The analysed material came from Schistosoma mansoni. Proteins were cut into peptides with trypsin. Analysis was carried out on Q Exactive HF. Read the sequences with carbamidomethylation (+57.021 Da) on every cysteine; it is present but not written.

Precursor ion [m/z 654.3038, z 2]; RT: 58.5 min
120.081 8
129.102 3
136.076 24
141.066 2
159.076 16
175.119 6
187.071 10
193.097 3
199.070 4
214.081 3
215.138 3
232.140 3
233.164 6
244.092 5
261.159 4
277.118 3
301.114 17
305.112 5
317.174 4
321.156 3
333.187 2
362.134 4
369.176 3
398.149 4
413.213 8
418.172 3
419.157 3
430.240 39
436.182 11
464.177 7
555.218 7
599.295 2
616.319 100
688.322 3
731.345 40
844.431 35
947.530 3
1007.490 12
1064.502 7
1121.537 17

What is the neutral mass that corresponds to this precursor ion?
1306.593 Da, which is the difference m/z − 1.00728 multiplied by 2.

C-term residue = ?
The residue is arginine (R).

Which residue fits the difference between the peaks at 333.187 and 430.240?
With a residue mass of 97.053, proline (P) matches the gap of 97.053.

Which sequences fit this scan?
DAGGYIDWPTGR
Match confidence: near certain

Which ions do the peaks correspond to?
616.319 = y5; 731.345 = y6; 430.240 = y4; 844.431 = y7; 136.076 = imm(Y); 1121.537 = y10; 301.114 = b4; 159.076 = a2; 1007.490 = y8; 436.182 = a5; 187.071 = b2; 413.213 = y4-NH3; 464.177 = b5; 175.119 = y1; 244.092 = b3; 232.140 = y2; 333.187 = y3; 599.295 = y5-NH3

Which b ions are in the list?
b2, b3, b4 and b5.

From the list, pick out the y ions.
y1, y2, y3, y4, y5, y6, y7, y8 and y10.

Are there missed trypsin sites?
Missed sites: 0.

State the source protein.
Taurocyamine kinase (Smp_194770, P16641), residues 224 to 235 (other genes whose proteins hold it: 1).